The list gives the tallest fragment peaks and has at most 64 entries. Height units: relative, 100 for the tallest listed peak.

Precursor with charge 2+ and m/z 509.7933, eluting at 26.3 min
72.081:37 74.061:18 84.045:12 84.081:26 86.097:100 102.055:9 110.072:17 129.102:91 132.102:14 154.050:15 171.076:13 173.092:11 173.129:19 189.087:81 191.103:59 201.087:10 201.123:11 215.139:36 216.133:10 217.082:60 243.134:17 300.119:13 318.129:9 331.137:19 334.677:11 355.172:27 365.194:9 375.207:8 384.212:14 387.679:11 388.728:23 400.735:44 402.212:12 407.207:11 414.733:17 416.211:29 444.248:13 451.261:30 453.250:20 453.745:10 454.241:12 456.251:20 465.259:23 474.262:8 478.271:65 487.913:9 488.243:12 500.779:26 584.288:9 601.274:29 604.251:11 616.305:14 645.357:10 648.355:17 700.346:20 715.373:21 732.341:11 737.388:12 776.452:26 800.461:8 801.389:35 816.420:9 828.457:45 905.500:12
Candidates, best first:
#1 LEKETASKL, probability 85%
#2 LEKSKETAL, probability 10%
Modified residues: none
Calculated monoisotopic mass: 1017.5706 Da
Error: +1.4 ppm
Intensity explained: 25%
Bonds covered: 4 of 8
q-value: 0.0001
Residues whose order the peaks leave open: E4-K8
Peaks accounted for under the best match:
| m/z | ion |
|---|---|
| 86.10 | Imm-L/I |
| 215.14 | a2 |
| 84.08 | Imm-K-NH3 |
| 776.45 | y7 |
| 388.73 | y7^2+ |
| 453.25 | y8^2+ |
| 74.06 | Imm-T |
| 243.13 | b2 |
| 648.36 | y6 |
| 132.10 | y1 |
| 444.25 | b8^2+ |
| 84.05 | Imm-E-H2O |
| 905.50 | y8 |
| 201.12 | y4-NH3^2+ |
| 102.06 | Imm-E |
| 584.29 | b5-NH3 |

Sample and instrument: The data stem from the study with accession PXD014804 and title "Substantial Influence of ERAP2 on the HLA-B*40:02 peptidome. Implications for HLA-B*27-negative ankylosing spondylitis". In terms of species, the sample is from Homo sapiens. Sample details: strain: HMy2.C1R transfected with HLA-B*40:02; material: B lymphoblastoid cells; extract: HLA class I-bound peptides (W6/32 immunoaffinity, acid elution). The peptides were analyzed without enzymatic digestion. Instrument used: Q Exactive. Fragmentation used: HCD.